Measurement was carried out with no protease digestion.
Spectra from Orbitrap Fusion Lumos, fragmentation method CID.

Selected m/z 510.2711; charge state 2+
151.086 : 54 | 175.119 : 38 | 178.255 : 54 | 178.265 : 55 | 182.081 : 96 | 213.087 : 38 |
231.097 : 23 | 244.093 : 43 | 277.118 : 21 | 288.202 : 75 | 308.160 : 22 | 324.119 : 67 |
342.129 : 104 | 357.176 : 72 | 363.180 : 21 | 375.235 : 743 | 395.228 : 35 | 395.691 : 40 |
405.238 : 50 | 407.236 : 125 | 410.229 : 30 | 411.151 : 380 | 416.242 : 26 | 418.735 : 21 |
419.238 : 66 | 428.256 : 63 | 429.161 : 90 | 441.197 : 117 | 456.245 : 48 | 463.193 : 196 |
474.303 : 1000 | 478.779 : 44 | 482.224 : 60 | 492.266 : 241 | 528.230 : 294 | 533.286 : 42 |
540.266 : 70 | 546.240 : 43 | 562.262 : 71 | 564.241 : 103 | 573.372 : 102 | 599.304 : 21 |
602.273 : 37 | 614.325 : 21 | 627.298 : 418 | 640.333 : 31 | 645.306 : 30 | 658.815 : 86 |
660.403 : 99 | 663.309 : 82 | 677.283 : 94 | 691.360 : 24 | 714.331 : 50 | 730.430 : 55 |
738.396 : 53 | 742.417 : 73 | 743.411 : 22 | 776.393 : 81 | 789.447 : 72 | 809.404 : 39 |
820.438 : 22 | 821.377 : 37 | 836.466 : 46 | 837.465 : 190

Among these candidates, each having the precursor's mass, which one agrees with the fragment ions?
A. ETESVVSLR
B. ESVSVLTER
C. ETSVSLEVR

Answer: A
Matches (b and y ions) = 11 for A, 1 for B and 4 for C.

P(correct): 99%
Fragment matches:
  175.119 y1
  288.202 y2
  375.235 y3
  474.303 y4
  573.372 y5
  660.403 y6
  789.447 y7
  395.228 y7^2+
  231.097 b2
  546.240 b5
  645.306 b6
  213.087 b2-18
  342.129 b3-18
  429.161 b4-18
  528.230 b5-18
  627.298 b6-18
  714.331 b7-18
Likely co-fragmented peptide: NELVSTHGY/2 at m/z 510.24, with y1 182.081, b2 244.093, b3 357.176, b4 456.245, y5 564.241, y6 663.309, y7 776.393